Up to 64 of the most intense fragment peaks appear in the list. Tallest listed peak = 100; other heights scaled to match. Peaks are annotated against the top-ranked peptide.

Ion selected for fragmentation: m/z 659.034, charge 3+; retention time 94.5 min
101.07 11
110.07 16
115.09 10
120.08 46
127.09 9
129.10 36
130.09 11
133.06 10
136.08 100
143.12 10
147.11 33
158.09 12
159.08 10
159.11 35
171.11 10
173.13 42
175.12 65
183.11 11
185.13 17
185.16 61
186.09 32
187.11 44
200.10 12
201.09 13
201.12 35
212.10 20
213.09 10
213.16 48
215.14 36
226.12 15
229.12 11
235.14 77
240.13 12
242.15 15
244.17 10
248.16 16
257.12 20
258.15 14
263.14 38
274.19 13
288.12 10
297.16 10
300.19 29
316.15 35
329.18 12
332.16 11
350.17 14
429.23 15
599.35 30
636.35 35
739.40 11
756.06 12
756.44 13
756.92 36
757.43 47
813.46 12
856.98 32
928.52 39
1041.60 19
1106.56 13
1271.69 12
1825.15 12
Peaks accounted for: 175.12 [y1 +R] | 274.19 [y2 +V] | 599.35 [y5 +PVE] | 928.52 [y9] | 1041.60 [y10 +I] | 1271.69 [y12 +TE] | 636.35 [y12++] | 756.92 [y15++ +GAI] | 813.46 [y16++ +I] | 856.98 [y17++ +S] | 263.14 [b2 +VY] | 350.17 [b3 +S] | 158.09 [y1-NH3] | 332.16 [b3-H2O] | 235.14 [a2] | 240.13 [internal-SIG-H2O] | 242.15 [internal-IGA] | 258.15 [internal-SIG] | 329.18 [internal-SIGA] | 136.08 [imm Y] | 757.43 [y15++ isotope]
Call: VYSIGAITEIGSGKPVEVR
Confidence in the match: 99%
Modified residues: none
Elemental formula: C88H147N23O28
Monoisotopic mass: 1974.0786 Da
Share of listed intensity explained: 43%

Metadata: The enzyme used for digestion was trypsin. Measured on Q Exactive HF.